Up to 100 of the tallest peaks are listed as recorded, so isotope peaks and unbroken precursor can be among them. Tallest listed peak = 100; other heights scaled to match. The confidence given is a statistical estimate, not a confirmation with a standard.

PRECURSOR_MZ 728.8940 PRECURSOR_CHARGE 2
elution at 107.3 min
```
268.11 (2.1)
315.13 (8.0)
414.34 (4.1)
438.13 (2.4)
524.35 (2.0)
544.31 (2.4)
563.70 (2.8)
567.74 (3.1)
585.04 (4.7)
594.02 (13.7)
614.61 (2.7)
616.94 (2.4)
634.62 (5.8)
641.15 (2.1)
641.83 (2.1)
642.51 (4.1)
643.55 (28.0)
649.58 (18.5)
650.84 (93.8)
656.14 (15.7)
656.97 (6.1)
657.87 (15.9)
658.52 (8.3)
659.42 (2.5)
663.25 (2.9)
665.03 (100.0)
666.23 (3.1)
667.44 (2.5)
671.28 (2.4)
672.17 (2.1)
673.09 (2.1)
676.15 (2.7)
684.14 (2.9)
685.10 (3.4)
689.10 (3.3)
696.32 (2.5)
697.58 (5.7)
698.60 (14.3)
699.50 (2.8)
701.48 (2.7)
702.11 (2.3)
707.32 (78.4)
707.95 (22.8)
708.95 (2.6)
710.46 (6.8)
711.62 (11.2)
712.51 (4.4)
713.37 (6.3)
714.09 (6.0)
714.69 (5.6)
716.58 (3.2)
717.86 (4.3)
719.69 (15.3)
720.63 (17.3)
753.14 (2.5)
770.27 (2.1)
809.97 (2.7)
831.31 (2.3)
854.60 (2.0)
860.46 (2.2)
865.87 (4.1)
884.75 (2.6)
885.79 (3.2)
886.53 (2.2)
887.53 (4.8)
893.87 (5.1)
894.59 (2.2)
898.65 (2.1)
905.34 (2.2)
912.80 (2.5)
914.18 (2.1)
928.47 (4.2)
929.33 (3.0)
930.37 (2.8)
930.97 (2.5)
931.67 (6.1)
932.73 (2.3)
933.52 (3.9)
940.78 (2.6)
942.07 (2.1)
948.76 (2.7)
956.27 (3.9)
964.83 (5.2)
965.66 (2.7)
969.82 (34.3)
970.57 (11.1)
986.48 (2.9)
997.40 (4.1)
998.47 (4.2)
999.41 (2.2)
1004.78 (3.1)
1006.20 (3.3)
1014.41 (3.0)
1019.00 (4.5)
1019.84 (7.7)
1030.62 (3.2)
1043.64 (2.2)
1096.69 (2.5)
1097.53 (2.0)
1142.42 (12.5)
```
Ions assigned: 315.13 [y3 +PAK], 414.34 [y4 +V], 933.52 [y8], 650.84 [y12++], 524.35 [b5], 928.47 [b8 +YQI], 1043.64 [b9 +D], 1142.42 [b10 +V], 986.48 [y9-H2O], 719.69 [precursor-H2O++], 929.33 [b8 13C]
Likeliest peptide: (carb)-LPQAAYQIDVPAK
Reliability: 0.90
Other possibilities: none close
Modified residues: carbamylation on the N-terminus
Chemical formula: C66H105N17O20
Precursor mass error: +0.9 ppm
Cleavages seen: 5 of 12
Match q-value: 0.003
Protein: Pyrimidine-nucleoside phosphorylase (pdp, P39142)
Residues: 329-341
Observed mass: 1455.773 Da

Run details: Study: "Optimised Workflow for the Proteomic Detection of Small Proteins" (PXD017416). The origin of the sample is Bacillus subtilis subsp. subtilis str. 168. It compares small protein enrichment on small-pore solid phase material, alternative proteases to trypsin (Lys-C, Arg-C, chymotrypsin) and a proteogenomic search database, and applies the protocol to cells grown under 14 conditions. Conditions of this sample: strain: 168 trp+; material: cells; extract: Lys-C digest; method: LTQ Orbitrap Elite, CID. For digestion, trypsin was used. These are CID spectra. Fragment tolerance: 0.5 m/z.